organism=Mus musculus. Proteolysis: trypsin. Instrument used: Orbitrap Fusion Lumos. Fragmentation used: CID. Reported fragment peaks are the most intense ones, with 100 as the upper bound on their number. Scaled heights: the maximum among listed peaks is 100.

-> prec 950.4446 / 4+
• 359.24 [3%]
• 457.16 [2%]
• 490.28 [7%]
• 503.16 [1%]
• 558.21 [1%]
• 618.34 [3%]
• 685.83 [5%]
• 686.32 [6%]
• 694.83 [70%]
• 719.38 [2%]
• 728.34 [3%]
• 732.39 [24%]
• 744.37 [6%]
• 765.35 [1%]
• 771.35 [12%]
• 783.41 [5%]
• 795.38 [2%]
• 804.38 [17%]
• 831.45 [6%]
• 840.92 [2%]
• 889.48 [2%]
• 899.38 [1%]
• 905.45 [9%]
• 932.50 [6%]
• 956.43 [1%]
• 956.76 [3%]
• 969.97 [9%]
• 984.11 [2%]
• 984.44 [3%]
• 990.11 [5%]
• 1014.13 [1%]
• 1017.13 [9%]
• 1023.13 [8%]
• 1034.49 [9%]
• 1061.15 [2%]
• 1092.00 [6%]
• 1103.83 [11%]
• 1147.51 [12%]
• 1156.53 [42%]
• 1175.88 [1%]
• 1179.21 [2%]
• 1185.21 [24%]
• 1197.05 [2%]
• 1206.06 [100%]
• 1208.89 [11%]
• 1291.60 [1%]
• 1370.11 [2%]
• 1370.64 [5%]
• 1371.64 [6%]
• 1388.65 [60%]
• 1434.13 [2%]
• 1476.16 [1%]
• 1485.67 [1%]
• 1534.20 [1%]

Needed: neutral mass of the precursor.
The value is 3797.749 Da, the product of (m/z − 1.00728) and 4.

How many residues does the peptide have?
The peptide is 32 residues long.

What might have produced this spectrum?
{"RAFLQAILEHEEQDEEEDEVPDDETVNQMIAR": "99%"}

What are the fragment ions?
m/z 1206.06: b20^2+
m/z 694.83: y12^2+
m/z 1388.65: y12
m/z 1156.53: b19^2+
m/z 732.39: y6
m/z 1185.21: b30^3+
m/z 804.38: b20^3+
m/z 771.35: b19^3+
m/z 1147.51: b29^3+
m/z 1208.89: b31^3+
m/z 1103.83: b28^3+
m/z 1034.49: b17^2+
m/z 905.45: b15^2+
m/z 969.97: b16^2+
m/z 1023.13: b26^3+
m/z 490.28: y4
m/z 831.45: y7
m/z 932.50: y8
m/z 744.37: y13^2+
m/z 1371.64: y12-NH3
m/z 1092.00: b18^2+
m/z 686.32: y12-NH3^2+
m/z 685.83: y12-H2O^2+
m/z 1370.64: y12-H2O
m/z 783.41: b13^2+
m/z 990.11: b25^3+
m/z 618.34: y5
m/z 359.24: y3
m/z 728.34: b18^3+
m/z 956.76: b24^3+ isotope
m/z 719.38: b12^2+
m/z 1061.15: b27^3+
m/z 840.92: b14^2+
m/z 1197.05: b20-H2O^2+
m/z 457.16: int(PDDE)
m/z 1434.13: b24^2+
m/z 1291.60: y11
m/z 956.43: b24^3+
m/z 1534.20: b26^2+
m/z 1476.16: b25-NH3^2+
m/z 558.21: int(PDDET)
m/z 503.16: int(DEEE)

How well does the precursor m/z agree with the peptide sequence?
From the calculated m/z, 950.4404, an error of +4.4 ppm follows.

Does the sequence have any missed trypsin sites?
n = 1; after R1.

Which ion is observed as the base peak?
Peak at m/z 1206.06, assigned b20^2+: the first 20 residues (RAFLQAILEHEEQDEEEDEV), charge 2+.

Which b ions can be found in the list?
b12, b13, b14, b15, b16, b17, b18, b19, b20, b24, b25, b26, b27, b28, b29, b30 and b31.